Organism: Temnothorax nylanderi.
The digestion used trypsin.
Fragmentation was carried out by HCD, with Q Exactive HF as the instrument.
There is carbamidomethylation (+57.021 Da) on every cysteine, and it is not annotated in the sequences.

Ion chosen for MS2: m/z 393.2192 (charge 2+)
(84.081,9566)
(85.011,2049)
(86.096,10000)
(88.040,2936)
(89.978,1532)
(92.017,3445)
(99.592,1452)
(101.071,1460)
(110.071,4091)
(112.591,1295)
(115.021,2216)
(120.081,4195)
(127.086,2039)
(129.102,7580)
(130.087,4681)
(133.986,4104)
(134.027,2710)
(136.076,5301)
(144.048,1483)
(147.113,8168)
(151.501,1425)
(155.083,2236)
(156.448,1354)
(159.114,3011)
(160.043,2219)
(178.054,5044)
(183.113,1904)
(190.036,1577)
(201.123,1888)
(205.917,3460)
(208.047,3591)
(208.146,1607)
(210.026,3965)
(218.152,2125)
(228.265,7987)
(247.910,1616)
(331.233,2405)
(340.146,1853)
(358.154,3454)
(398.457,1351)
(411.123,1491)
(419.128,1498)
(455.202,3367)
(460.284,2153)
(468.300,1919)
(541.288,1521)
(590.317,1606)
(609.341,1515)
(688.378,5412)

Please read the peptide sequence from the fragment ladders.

Precursor: m/z 393.2192; charge: 2+; neutral mass: 784.424 Da.

Series: y; read from: C-terminus; start: water plus a proton (19.018):
y1 147.113: +128.095 = K
y2 218.152: +71.039 = A
y3 331.233: +113.081 = L/I
y4 468.300: +137.067 = H
y6 688.378: +220.078 = a gap that fits G + Y (order open)
Spacing between the final y ion and MH+: 97.05 = P

Start at 1.007 (a proton) and follow the b series from the N-terminus:
b2 155.083: +154.076 = a gap that fits G + P (order open)
b4 455.202: +300.119 = a gap that fits H + Y, or N + W (order open)
Subtract the last b ion from the whole peptide (MH+, less water): 312.22 = tentatively R + R

Joining the ladders at b 155.083 and y 688.378: 57.02 = G
Joining the ladders at b 155.083 and y 468.300: 163.06 = Y

Matched peptide: PGYHLAK. Calculated mass: 784.423 Da. The mass differences alone cannot distinguish L from I.

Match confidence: very high, 99%
Labelled peaks: 147.11 is y1 | 218.15 is y2 | 331.23 is y3 | 468.30 is y4 | 688.38 is y6 | 155.08 is b2 | 455.20 is b4 | 129.10 is y1-18 | 130.09 is y1-17 | 201.12 is y2-17 | 127.09 is a2 | 358.15 is int GYH | 84.08 is immonium K-17 | 86.10 is immonium L/I | 110.07 is immonium H | 136.08 is immonium Y